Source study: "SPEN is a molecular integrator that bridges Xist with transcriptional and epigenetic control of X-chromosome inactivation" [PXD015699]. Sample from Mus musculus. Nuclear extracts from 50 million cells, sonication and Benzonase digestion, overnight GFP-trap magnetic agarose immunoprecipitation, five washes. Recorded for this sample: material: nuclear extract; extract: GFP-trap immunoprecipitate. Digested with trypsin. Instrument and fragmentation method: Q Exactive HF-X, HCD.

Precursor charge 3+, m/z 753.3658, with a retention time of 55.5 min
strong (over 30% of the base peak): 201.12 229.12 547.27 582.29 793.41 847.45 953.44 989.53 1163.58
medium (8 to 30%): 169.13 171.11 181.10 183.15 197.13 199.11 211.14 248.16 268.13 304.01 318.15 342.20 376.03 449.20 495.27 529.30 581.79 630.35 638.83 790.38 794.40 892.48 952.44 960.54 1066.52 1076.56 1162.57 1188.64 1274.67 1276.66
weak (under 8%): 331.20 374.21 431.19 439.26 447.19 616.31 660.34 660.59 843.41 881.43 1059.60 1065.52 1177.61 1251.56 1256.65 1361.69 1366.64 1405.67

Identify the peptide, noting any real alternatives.
YSPTSPTYSPTSPVYTPTSPK
Assignment confidence: firm, 99%

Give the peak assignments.
331.20: y(3)
431.19: b(4)-H2O
449.20: b(4)
495.27: y(9)++
529.30: y(5)
630.35: y(6)
793.41: y(7)
892.48: y(8)
989.53: y(9)
1076.56: y(10)
1177.61: y(11)
1251.56: b(12)-H2O
1256.65: y(12)-H2O
1274.67: y(12)
1361.69: y(13)
Probable second peptide in the scan: VELPLYNQPSDTK/2 at m/z 752.39, with b(2) 229.12, y(2) 248.16, b(3) 342.20, y(5) 547.27, y(8) 952.44, y(9) 1065.52, y(10) 1162.57